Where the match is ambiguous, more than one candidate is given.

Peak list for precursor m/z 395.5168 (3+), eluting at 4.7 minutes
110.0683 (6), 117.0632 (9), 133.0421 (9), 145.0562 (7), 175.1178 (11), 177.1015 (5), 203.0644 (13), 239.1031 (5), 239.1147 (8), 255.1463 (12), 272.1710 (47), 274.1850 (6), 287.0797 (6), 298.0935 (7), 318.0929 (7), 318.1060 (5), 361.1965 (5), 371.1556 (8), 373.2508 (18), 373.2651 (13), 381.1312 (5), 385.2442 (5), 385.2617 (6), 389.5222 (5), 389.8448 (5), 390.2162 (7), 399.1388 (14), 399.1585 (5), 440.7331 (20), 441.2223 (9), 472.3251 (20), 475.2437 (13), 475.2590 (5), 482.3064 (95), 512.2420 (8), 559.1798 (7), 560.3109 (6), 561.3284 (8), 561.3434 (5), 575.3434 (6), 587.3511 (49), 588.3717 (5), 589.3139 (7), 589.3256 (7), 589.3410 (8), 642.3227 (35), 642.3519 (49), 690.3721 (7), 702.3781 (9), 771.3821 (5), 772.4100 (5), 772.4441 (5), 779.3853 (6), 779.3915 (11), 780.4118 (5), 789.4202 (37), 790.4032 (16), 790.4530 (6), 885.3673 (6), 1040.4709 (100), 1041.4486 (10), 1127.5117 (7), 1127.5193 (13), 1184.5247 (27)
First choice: GSC(+57.02)THC(+57.02)PLPR
Conf.: confident
Elemental formula: C47H77N17O15S2; Error: +5.0 ppm; Matched intensity: 47%; Backbone bonds with an ion: 9 of 9; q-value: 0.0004; Observed mass: 1183.529 Da; Residues the ladder does not order: none
Assigned peaks: 1040.4709 [y8], 482.3064 [y4], 642.3519 [y5], 272.1710 [y2], 1184.5247 [parent], 440.7331 [y7^2], 255.1463 [y2-17], 779.3915 [y6], 175.1178 [y1], 133.0421 [Imm-C(cam)], 239.1147 [int(TH)], 298.0935 [int(HC(+57.02))], 1127.5117 [y9], 287.0797 [b3-18], 385.2617 [y3], 389.8448 [parent-17^3]

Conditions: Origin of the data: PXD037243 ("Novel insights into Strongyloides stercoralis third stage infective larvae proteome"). Species: Strongyloides stercoralis. Conditions of this sample: material: infective third-stage larvae (iL3); time: 3 days agar plate culture; extract: RapiGest SF in TEAB lysate, tryptic digest. The peptides come from proteins digested with trypsin. Data acquired on TripleTOF 5600.